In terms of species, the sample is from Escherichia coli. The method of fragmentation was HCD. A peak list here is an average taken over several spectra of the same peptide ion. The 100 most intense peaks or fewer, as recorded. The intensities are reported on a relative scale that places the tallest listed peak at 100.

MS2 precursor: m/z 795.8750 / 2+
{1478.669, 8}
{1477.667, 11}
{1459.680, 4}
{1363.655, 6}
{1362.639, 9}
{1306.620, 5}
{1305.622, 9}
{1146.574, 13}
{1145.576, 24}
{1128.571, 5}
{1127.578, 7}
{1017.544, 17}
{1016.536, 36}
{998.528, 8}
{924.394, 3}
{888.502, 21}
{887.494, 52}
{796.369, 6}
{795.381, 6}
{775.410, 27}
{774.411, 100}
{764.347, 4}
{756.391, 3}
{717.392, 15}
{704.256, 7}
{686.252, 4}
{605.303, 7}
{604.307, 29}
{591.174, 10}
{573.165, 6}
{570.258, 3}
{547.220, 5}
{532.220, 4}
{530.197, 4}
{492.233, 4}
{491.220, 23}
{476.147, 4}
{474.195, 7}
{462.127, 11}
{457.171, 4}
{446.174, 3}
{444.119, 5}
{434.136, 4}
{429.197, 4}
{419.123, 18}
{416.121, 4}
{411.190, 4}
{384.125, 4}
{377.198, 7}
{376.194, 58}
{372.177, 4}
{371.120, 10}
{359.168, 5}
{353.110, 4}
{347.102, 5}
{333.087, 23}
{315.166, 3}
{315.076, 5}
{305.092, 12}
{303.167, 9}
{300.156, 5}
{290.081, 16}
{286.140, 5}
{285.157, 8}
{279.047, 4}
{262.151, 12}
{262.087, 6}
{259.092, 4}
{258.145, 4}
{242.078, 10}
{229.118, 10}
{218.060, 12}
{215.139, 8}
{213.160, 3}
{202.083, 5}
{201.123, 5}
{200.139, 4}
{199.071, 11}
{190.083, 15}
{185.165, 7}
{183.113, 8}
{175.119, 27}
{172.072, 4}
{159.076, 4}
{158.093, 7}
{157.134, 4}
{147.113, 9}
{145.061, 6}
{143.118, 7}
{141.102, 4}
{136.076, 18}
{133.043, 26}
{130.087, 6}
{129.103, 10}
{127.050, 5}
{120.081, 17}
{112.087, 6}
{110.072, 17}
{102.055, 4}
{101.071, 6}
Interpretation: LN(deam)GC(cam)EELGLIDNSR
How sure: 0.99
Mods: deamidation on N2 and carbamidomethylation on C4
Elemental formula: C64H107N19O26S
Calculated mass: 1589.7355 Da
Share of listed intensity explained: 70%
Species: Escherichia coli
Order not fixed by the main ion series: none
Fragment ions: 774.411 (y7), 376.194 (y3), 887.494 (y8), 1016.536 (y9), 604.307 (y5), 775.410 (y7 isotope), 175.119 (y1), 133.043 (Imm-C(cam)), 1145.576 (y10), 491.220 (y4), 333.087 (int N(deam)GC(cam)), 888.502 (y8 isotope), 419.123 (int C(cam)EE), 1017.544 (y9 isotope), 290.081 (int C(cam)E), 717.392 (y6), 1146.574 (y10 isotope), 218.060 (int GC(cam)), 262.151 (y2), 462.127 (int N(deam)GC(cam)E), 1477.667 (y13), 229.118 (b2), 1362.639 (y12), 1305.622 (y11), 1478.669 (y13 isotope), 998.528 (y9-H2O), 704.256 (b6), 377.198 (y3 isotope), 474.195 (y4-NH3), 605.303 (y5 isotope), 1127.578 (y10-H2O), 158.093 (y1-NH3), 262.087 (int C(cam)E-CO), 1363.655 (y12 isotope), 112.087 (Imm-R-NH3), 201.123 (a2), 286.140 (b3), 202.083 (int NS), 1128.571 (y10-H2O isotope), 300.156 (int ELG), 359.168 (y3-NH3), 347.102 (int GC(cam)E), 1306.620 (y11 isotope), 372.177 (int EEL), 259.092 (int EE), 102.055 (Imm-E), 476.147 (int GC(cam)EE), 258.145 (a3), 686.252 (b6-H2O), 429.197 (int EELG), 446.174 (b4), 756.391 (y7-H2O)